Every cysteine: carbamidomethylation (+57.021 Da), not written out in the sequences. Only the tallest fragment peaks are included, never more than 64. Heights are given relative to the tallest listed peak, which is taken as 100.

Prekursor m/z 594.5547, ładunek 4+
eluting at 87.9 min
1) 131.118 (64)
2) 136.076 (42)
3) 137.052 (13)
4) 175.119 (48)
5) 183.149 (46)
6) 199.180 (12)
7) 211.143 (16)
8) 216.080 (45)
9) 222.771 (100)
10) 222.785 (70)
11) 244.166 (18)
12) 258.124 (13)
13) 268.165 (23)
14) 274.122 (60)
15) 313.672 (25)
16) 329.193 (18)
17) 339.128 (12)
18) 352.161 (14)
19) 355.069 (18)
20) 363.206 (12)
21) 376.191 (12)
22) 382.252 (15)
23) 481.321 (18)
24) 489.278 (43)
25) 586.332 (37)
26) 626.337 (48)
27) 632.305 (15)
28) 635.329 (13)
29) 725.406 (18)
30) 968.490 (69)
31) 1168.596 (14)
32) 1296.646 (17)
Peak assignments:
- y1, 175.12
- y3, 376.19
- y4, 489.28
- y5, 626.34
- y5 2+, 313.67
- y6, 725.41
- y6 2+, 363.21
- y9, 968.49
- y11, 1168.60
- b2, 274.12
- int. VDH, 352.16
Leading candidate: LCMPIVDHIQSLGGEVHLNSR
P(correct): 90%
Other possibilities: none in contention
PTMs: only the fixed ones | Elemental formula: C101H167N31O31S2 | Calculated mass: 2374.1886 Da | Explained intensity: 37% | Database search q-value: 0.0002 | Organism: Cajanus cajan

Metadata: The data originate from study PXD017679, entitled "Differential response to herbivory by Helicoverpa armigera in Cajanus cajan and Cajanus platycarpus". The biological material was derived from Cajanus cajan. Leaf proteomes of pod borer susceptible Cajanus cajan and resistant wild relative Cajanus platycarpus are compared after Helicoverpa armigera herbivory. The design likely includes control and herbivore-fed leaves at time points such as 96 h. The sample: material: leaf. The peptides result from digestion with trypsin. The measurements were made on Q Exactive HF.